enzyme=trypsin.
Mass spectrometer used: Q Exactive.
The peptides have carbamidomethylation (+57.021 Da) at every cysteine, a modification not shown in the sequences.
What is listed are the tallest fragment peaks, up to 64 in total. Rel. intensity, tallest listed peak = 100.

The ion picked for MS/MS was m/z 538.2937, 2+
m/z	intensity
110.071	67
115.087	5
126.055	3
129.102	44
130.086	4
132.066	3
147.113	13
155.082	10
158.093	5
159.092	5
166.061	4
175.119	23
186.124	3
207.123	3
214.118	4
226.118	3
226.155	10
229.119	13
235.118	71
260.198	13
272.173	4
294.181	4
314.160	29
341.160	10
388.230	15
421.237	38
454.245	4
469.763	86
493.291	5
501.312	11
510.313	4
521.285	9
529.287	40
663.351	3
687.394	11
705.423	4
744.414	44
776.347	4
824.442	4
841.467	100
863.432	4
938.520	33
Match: HPPGWIAAAR, probability 0.99
Theoretical neutral mass: 1074.5723 Da | Error: +0.5 ppm | Share of listed intensity explained: 79% | Bonds covered: 7 of 9 | Residues whose order the peaks leave open: none
Annotated peaks: 110.071 -> immonium H, 155.082 -> int. PG, 158.093 -> y1-NH3, 159.092 -> immonium W, 175.119 -> y1, 207.123 -> a2, 214.118 -> int. AAA, 235.118 -> b2, 314.160 -> b3-H2O, 341.160 -> int. PGW, 388.230 -> y4, 421.237 -> y8^2+, 454.245 -> int. PGWI, 469.763 -> y9^2+, 501.312 -> y5, 529.287 -> prec-H2O^2+, 687.394 -> y6, 744.414 -> y7, 824.442 -> y8-NH3, 841.467 -> y8, 938.520 -> y9